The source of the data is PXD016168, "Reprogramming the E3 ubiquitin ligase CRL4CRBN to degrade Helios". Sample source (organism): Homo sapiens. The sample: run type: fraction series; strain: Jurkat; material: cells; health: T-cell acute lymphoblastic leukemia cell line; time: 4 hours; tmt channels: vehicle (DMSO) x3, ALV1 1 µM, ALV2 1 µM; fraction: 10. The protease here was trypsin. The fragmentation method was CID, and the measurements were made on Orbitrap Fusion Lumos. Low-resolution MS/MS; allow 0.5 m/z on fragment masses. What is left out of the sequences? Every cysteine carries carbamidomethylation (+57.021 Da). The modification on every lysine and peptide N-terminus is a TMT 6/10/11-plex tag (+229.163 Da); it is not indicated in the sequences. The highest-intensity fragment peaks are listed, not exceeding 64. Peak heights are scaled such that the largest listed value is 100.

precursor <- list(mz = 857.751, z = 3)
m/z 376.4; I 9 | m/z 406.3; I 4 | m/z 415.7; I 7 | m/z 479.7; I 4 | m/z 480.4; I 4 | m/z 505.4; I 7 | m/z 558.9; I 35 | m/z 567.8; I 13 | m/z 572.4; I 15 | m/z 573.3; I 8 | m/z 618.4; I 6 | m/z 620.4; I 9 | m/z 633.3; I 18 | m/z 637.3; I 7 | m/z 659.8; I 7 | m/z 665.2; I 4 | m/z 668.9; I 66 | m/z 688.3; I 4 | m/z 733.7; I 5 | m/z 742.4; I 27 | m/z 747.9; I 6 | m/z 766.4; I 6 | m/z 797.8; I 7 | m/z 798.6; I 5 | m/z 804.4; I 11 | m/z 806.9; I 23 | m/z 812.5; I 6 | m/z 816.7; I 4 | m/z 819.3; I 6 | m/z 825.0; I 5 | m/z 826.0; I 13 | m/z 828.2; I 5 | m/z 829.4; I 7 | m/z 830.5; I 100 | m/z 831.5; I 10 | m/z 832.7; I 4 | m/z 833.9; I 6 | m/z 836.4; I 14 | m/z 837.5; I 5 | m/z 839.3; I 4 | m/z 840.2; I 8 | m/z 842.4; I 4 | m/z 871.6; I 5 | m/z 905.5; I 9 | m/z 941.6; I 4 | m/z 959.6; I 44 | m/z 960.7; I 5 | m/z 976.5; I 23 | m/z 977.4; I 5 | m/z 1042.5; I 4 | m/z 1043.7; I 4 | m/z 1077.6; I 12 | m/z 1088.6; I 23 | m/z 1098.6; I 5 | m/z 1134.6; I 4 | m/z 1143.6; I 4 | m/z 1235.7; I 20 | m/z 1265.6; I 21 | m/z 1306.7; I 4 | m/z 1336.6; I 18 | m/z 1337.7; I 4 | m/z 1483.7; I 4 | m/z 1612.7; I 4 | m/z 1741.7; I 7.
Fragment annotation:
* 376.4 = y1
* 415.7 = y5 2+
* 480.4 = y6 2+
* 505.4 = y2
* 558.9 = b9-H2O 2+
* 567.8 = b9 2+
* 618.4 = y8 2+
* 620.4 = y3
* 633.3 = b10 2+
* 659.8 = b11-H2O 2+
* 668.9 = b11 2+
* 742.4 = b12 2+
* 747.9 = y11 2+
* 804.4 = b5
* 806.9 = b13 2+
* 812.5 = y5-H2O
* 825.0 = y13-H2O 2+
* 830.5 = y5
* 831.5 = y5 isotope
* 833.9 = y13 2+
* 871.6 = b14 2+
* 905.5 = b6
* 941.6 = y6-H2O
* 959.6 = y6
* 960.7 = y6 isotope
* 976.5 = b7 or b16 2+
* 1077.6 = b8
* 1088.6 = y7
* 1098.6 = b18 2+
* 1134.6 = b9
* 1235.7 = y8
* 1265.6 = b10
* 1306.7 = y9
* 1336.6 = b11
* 1337.7 = b11 isotope
* 1483.7 = b12
* 1612.7 = b13
* 1741.7 = b14
Proposed peptides:
  MN[Deamidated]AQETATGMAFEEPIDEK - likely
  MNAQ[Deamidated]ETATGMAFEEPIDEK - unlikely
Localization is not certain.
Protein: 17S U2 SnRNP complex component HTATSF1 (HTATSF1, O43719)
Location: 411-429
Protein's organism: Homo sapiens
Neutral mass: 2570.231 Da